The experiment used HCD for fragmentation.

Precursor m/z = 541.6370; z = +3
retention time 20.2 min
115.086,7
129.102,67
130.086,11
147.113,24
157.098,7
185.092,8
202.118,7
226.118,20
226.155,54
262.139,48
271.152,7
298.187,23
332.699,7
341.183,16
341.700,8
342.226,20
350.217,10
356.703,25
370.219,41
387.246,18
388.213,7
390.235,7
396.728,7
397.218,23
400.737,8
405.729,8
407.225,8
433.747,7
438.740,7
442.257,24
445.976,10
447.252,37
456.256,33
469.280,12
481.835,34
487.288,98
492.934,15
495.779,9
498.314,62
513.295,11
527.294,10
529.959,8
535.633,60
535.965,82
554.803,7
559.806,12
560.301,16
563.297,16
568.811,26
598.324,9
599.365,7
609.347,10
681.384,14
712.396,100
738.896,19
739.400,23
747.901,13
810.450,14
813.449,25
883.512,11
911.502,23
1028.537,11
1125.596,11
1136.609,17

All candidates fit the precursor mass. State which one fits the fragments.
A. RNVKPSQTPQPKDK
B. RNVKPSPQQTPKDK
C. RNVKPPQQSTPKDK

A, i.e. RNVKPSQTPQPKDK.

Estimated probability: 0.99
Fragment matches:
m/z 147.113: y1
m/z 262.139: y2
m/z 390.235: y3
m/z 487.288: y4
m/z 712.396: y6
m/z 356.703: y6(2+)
m/z 813.449: y7
m/z 407.225: y7(2+)
m/z 1028.537: y9
m/z 1125.596: y10
m/z 563.297: y10(2+)
m/z 271.152: b2
m/z 370.219: b3
m/z 498.314: b4
m/z 298.187: b5(2+)
m/z 341.700: b6(2+)
m/z 810.450: b7
m/z 405.729: b7(2+)
m/z 911.502: b8
m/z 456.256: b8(2+)
m/z 1136.609: b10
m/z 568.811: b10(2+)
m/z 681.384: b12(2+)
m/z 738.896: b13(2+)
m/z 129.102: y1-18
m/z 130.086: y1-17
m/z 469.280: y4-18
m/z 598.324: y5-17
m/z 332.699: b6-18(2+)
m/z 396.728: b7-18(2+)
m/z 397.218: b7-17(2+)
m/z 447.252: b8-18(2+)
m/z 495.779: b9-18(2+)
m/z 559.806: b10-18(2+)
m/z 560.301: b10-17(2+)
m/z 342.226: a3
m/z 883.512: a8
m/z 535.633: precursor-18(3+)
m/z 535.965: precursor-17(3+)
m/z 157.098: PS-28 internal
m/z 185.092: PS internal
m/z 226.118: PQ internal
m/z 226.155: KP internal
m/z 341.183: PKD internal
m/z 739.400: b13(2+) 13C